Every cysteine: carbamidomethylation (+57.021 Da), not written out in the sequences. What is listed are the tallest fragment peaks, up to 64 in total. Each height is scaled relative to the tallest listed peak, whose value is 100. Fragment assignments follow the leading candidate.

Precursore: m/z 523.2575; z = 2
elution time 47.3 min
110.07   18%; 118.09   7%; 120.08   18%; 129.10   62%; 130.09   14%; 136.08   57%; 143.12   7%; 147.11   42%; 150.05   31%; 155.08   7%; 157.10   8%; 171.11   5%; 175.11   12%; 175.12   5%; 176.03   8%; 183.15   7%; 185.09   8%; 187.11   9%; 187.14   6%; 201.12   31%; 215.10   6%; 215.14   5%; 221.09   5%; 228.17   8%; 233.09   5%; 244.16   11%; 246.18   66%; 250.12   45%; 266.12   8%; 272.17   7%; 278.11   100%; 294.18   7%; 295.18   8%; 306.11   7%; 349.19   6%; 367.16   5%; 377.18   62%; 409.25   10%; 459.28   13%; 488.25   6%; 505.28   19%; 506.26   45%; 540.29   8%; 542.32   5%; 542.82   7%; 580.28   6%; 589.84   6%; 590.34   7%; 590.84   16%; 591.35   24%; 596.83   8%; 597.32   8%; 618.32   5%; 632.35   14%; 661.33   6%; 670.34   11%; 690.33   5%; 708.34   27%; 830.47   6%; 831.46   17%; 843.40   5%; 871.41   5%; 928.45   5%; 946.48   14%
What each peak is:
- 110.07: imm. H
- 118.09: y1
- 136.08: imm. Y
- 157.10: y2-H2O
- 175.11: y2
- 266.12: b2
- 580.28: b6
- 690.33: b7-H2O
- 708.34: b7
- 843.40: a8
- 871.41: b8
Peptide candidates:
#1 HQSLGGQYGV (70%)
#2 something unlisted (30%)

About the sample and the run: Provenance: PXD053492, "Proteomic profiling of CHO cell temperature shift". organism=Cricetulus griseus. Experimental condition: strain: CHO-K1 (monoclonal antibody producing); material: cells; medium: SFM-II; treatment: temperature shift to 31 °C. The protease used was trypsin. Instrument: Orbitrap Eclipse (fragmentation by HCD).